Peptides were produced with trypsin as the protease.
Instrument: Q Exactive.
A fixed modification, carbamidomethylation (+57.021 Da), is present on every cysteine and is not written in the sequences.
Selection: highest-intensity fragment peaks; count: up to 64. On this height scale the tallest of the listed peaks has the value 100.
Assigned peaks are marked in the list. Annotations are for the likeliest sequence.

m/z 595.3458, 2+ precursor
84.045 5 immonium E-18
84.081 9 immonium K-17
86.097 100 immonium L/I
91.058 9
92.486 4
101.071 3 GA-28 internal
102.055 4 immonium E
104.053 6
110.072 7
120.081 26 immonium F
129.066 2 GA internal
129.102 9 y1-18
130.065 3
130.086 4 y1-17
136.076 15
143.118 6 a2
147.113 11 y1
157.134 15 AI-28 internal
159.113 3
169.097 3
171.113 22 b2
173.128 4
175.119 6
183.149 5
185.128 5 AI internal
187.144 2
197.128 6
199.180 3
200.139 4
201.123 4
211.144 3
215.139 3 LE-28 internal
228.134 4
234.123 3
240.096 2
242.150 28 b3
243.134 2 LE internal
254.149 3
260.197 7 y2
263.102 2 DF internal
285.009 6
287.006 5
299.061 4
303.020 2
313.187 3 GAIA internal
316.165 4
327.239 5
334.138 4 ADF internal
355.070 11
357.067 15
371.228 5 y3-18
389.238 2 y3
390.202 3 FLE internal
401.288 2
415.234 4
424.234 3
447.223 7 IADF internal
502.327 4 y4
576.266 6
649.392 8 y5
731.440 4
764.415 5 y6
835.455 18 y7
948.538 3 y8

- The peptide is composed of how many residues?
  Peptide length = 11 residues.

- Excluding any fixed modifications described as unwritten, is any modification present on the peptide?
  Modifications to report: none.

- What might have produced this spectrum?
  LGAIADFLEIK (confidence 0.99)